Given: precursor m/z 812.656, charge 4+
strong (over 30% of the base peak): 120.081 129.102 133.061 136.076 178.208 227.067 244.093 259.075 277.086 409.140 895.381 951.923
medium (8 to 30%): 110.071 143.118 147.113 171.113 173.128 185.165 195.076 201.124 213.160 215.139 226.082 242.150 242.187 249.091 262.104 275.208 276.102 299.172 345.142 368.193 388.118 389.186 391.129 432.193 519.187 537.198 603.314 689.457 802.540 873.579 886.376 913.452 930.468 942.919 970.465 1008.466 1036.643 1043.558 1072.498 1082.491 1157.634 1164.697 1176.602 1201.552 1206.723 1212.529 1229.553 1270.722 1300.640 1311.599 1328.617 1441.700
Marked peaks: none made
Best hit: unassigned
Neutral mass: 3246.595 Da

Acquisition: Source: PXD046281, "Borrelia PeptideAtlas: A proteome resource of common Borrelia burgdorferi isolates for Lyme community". The origin of the sample is Borreliella burgdorferi. Sample conditions: run type: fraction series; strain: B31-5A4; extract: total proteome, high pH reversed-phase fractionation; fraction: fraction 10.